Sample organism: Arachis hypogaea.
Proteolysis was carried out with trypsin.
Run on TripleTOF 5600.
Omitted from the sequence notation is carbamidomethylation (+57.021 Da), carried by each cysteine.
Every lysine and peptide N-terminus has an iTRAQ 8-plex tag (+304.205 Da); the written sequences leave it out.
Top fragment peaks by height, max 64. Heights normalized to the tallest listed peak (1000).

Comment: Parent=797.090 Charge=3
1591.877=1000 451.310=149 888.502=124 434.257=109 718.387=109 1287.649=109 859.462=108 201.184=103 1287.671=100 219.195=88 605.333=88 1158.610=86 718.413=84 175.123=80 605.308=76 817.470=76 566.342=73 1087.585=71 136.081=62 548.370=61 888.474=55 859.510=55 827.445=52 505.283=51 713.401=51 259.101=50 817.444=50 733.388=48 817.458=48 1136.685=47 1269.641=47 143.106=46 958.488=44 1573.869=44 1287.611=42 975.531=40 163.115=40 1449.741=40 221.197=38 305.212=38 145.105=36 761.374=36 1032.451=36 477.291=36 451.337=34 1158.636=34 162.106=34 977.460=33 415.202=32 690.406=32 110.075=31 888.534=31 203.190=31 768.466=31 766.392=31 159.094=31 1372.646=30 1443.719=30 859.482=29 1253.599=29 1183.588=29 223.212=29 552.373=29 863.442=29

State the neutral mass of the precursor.
In daltons, 2388.248, from (m/z − 1.00728) × 3.

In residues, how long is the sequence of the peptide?
Its length is 17 residues.

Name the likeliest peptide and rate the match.
GENIVAITSGANMNFDK, confident

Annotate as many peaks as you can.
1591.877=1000[unknown] 451.310=149[y1] 888.502=124[b6] 434.257=109[unknown] 718.387=109[unknown] 1287.649=109[y9] 859.462=108[unknown] 201.184=103[unknown] 1287.671=100[unknown] 219.195=88[unknown] 605.333=88[unknown] 1158.610=86[unknown] 718.413=84[b4] 175.123=80[unknown] 605.308=76[b3] 817.470=76[b5] 566.342=73[y2] 1087.585=71[unknown] 136.081=62[unknown] 548.370=61[unknown] 888.474=55[unknown] 859.510=55[unknown] 827.445=52[y4] 505.283=51[unknown] 713.401=51[y3] 259.101=50[unknown] 817.444=50[unknown] 733.388=48[unknown] 817.458=48[unknown] 1136.685=47[unknown] 1269.641=47[y9-H2O] 143.106=46[unknown] 958.488=44[y5] 1573.869=44[unknown] 1287.611=42[unknown] 975.531=40[unknown] 163.115=40[unknown] 1449.741=40[unknown] 221.197=38[unknown] 305.212=38[intact tag] 145.105=36[unknown] 761.374=36[unknown] 1032.451=36[unknown] 477.291=36[unknown] 451.337=34[unknown] 1158.636=34[unknown] 162.106=34[unknown] 977.460=33[unknown] 415.202=32[unknown] 690.406=32[a4] 110.075=31[unknown] 888.534=31[unknown] 203.190=31[unknown] 768.466=31[unknown] 766.392=31[unknown] 159.094=31[unknown] 1372.646=30[unknown] 1443.719=30[unknown] 859.482=29[unknown] 1253.599=29[unknown] 1183.588=29[y8-NH3] 223.212=29[unknown] 552.373=29[unknown] 863.442=29[unknown]

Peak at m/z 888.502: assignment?
m/z: 888.502 | Ion: b6 | Description: the first 6 residues (GENIVA), charge 1+

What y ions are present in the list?
y1, y2, y3, y4, y5 and y9.

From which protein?
Threonine dehydratase (Ahy_A02g005563, A0A445E735), residues 428 to 444.

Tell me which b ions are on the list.
b3, b4, b5 and b6.